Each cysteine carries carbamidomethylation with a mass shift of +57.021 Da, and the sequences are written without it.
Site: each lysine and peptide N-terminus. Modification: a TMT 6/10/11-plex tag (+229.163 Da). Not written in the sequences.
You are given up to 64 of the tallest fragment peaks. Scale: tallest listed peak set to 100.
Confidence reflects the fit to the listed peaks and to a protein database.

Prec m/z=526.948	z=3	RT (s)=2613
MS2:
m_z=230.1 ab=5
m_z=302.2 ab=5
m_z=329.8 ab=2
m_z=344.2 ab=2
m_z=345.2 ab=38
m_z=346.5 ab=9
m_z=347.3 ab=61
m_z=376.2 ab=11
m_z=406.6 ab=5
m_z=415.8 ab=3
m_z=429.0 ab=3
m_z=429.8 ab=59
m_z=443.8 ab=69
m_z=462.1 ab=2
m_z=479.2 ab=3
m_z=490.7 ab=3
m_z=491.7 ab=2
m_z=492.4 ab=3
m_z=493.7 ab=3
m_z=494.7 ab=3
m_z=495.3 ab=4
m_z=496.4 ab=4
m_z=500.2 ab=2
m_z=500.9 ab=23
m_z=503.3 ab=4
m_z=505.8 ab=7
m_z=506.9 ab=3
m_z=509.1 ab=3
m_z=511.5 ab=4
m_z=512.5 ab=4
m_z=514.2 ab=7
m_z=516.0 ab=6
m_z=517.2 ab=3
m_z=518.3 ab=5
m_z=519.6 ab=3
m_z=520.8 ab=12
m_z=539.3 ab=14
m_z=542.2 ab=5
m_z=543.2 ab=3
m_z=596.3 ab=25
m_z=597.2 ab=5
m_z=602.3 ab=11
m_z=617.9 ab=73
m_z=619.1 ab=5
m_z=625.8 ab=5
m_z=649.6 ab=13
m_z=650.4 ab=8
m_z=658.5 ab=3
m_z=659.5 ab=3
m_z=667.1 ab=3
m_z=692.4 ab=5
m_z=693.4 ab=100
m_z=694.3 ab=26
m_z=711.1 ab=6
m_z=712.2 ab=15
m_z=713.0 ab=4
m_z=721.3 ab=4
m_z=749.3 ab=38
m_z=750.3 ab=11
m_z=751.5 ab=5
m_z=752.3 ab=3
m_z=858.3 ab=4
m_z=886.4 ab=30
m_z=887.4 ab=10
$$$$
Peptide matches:
#1 DPCFHPGYK - 99%
Mods: only the fixed ones
Formula: C67[13C]8H109N15[15N]2O18S
Explained intensity: 66%
Backbone bonds with an ion: 6 of 8
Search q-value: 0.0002
Protein match: Ectonucleoside triphosphate diphosphohydrolase 1 (ENTPD1, P49961)
Residues: 280-288
Neutral mass: 1577.822 Da
Marked peaks:
376.2: y1
539.3: y2
596.3: y3
693.4: y4
347.3: y4^2
415.8: y5^2
617.9: y8^2
345.2: b1
749.3: b4
886.4: b5
443.8: b5^2
520.8: b7^2
602.3: b3 or b8^2
597.2: y3 iso1
694.3: y4 iso1
750.3: b4 iso1
887.4: b5 iso1

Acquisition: The sample was obtained from Homo sapiens. Sample conditions: material: formalin-fixed paraffin-embedded tumour tissue; clinical group: soft tissue sarcoma; mixed: 10 sarcoma patient samples plus pooled reference; fraction: high-pH fraction 05. Proteolytic enzyme: trypsin. Note that the data were acquired on Orbitrap Fusion Lumos with CID fragmentation. Fragment m/z values are accurate only to about 0.5.